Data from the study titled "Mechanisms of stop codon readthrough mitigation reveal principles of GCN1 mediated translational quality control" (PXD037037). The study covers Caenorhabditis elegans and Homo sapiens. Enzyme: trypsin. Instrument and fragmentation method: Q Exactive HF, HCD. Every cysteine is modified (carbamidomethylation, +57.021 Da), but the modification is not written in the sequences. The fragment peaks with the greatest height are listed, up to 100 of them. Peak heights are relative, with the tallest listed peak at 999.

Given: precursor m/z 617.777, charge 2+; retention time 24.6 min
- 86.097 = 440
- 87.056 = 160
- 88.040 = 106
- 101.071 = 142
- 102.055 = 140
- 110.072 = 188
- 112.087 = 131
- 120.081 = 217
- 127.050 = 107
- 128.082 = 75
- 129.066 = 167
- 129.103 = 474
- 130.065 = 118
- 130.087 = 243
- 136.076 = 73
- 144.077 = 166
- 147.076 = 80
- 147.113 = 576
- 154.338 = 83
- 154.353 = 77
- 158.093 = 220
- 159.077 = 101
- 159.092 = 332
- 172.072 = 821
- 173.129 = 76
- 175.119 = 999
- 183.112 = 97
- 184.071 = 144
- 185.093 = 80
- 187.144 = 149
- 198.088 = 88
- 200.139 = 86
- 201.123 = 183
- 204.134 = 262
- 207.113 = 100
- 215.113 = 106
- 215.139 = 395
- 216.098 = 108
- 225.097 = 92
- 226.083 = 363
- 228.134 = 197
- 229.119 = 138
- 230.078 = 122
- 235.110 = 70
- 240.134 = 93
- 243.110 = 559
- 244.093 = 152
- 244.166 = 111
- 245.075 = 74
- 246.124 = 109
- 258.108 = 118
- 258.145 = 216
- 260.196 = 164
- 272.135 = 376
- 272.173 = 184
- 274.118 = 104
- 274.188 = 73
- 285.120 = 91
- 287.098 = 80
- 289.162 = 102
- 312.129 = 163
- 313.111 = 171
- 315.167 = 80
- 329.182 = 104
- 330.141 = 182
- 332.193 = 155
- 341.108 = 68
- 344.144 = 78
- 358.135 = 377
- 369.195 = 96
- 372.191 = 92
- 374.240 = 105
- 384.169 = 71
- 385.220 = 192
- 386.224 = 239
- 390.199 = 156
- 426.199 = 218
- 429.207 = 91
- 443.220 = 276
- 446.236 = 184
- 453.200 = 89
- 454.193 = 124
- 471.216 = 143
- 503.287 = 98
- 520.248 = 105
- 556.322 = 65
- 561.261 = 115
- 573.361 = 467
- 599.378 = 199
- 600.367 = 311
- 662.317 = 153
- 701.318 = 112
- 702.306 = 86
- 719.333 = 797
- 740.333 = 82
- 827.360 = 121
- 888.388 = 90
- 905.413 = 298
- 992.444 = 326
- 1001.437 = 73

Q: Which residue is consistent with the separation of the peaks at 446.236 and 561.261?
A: The observed gap, 115.025, agrees with the residue mass of aspartate (D), 115.027.

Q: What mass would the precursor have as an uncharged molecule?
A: Multiplying (m/z − 1.00728) by 2 gives a neutral mass of 1233.539 Da.

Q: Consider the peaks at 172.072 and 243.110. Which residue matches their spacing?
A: The spacing comes out at 71.038. That corresponds to alanine (A), residue mass 71.037.

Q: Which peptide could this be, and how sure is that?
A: NGASWGTDNGQK
Confidence: secure, 99%

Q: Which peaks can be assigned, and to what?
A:
* 87.056 = a1
* 88.040 = D immonium
* 101.071 = Q immonium
* 129.103 = y1-H2O
* 130.087 = y1-NH3
* 144.077 = a2
* 147.113 = y1
* 159.092 = W immonium
* 172.072 = b2
* 198.088 = int(GAS-H2O)
* 215.113 = a3
* 216.098 = int(GAS)
* 225.097 = b3-H2O
* 226.083 = b3-NH3
* 243.110 = b3
* 258.145 = y2-NH3
* 287.098 = int(DNG)
* 312.129 = b4-H2O
* 313.111 = b4-NH3
* 315.167 = y3-NH3
* 330.141 = b4
* 332.193 = y3
* 429.207 = y4-NH3
* 446.236 = y4
* 561.261 = y5
* 662.317 = y6
* 701.318 = y7-H2O
* 702.306 = y7-NH3
* 719.333 = y7
* 888.388 = y8-NH3
* 905.413 = y8
* 992.444 = y9

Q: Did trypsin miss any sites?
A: No missed cleavages.

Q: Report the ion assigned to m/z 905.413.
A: At m/z 905.413 the ion is y8, which denotes the last 8 residues (WGTDNGQK), charge 1+.

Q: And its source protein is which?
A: VWFA domain-containing protein (kola-4, Q9XUT9, Caenorhabditis elegans), residues 402 to 413.